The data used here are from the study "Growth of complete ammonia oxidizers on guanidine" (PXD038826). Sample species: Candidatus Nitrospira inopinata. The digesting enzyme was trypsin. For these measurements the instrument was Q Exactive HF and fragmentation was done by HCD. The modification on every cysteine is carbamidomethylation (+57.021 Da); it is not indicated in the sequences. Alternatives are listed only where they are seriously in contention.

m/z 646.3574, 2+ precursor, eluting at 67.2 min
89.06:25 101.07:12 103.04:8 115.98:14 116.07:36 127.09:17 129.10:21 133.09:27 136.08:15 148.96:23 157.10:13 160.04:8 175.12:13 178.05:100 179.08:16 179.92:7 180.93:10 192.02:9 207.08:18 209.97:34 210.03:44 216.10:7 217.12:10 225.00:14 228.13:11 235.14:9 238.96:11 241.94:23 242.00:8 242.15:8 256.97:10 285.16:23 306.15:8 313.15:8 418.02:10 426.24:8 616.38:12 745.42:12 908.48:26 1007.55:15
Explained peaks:
y1 175.12
y6 616.38
y7 745.42
y8 908.48
y9 1007.55
b1 157.10
b2 285.16
a1 129.10
imm Q 101.07
imm Y 136.08
Likeliest peptide: (+43.01)-IQVYEGTVIAR
Confidence: 0.90
Mods: carbamylation on the N-terminus
Formula: C57H94N16O18
Theoretical neutral mass: 1290.6932 Da
Precursor error: +5.5 ppm
Matched intensity: 23%
Backbone bonds with an ion: 6 of 10
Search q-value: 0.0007
Protein: Large ribosomal subunit protein bL19 (rplS, A0A0S4KV06)
Residues: 39-49
Species: Candidatus Nitrospira
Residues whose order the peaks leave open: G6-A10